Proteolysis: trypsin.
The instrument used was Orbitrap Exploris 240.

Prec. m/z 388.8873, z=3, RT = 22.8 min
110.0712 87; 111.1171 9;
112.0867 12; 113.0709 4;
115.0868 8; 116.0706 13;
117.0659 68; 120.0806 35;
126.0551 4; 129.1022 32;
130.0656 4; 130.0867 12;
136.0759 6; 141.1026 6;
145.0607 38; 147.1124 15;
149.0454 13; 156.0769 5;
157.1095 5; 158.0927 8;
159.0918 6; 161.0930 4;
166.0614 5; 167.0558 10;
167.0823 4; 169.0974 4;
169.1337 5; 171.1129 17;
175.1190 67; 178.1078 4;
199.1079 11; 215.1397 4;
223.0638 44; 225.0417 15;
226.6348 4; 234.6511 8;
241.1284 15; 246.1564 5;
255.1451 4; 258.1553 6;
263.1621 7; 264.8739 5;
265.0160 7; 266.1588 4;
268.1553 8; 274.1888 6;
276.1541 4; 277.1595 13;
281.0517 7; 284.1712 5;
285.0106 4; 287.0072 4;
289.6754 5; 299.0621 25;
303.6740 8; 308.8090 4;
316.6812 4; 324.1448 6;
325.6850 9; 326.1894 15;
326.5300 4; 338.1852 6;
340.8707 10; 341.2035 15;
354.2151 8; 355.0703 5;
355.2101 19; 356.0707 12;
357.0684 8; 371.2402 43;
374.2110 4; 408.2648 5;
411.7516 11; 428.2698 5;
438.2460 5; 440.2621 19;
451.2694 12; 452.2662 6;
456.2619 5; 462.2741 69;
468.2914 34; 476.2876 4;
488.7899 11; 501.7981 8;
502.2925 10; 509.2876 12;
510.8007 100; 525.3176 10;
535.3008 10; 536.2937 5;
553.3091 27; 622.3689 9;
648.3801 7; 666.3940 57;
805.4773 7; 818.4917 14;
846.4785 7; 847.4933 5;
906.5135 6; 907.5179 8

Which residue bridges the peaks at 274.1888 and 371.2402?
The gap amounts to 97.0514; the matching residue is proline (P) at residue mass 97.0528.

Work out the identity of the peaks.
175.1190,y(1) +R
274.1888,y(2) +V
371.2402,y(3) +P
468.2914,y(4) +P
234.6511,y(4)^2
666.3940,y(6) +PT
411.7516,y(7)^2 +R
462.2741,y(8)^2 +T
510.8007,y(9)^2 +P
340.8707,y(9)^3
145.0607,b(2) +GS
157.1095,y(1)-H2O
158.0927,y(1)-NH3
354.2151,y(3)-NH3
451.2694,y(4)-NH3
648.3801,y(6)-H2O
906.5135,y(8)-NH3
501.7981,y(9)-H2O^2
502.2925,y(9)-NH3^2
241.1284,b(5)-H2O^2
117.0659,a(2)
171.1129,internal PT-CO
199.1079,internal PT
258.1553,internal TR
355.2101,internal PTR
553.3091,internal PTRPT
112.0867,Imm-R-NH3

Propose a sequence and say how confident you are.
GSPTRPTPPVR (secure, 99%)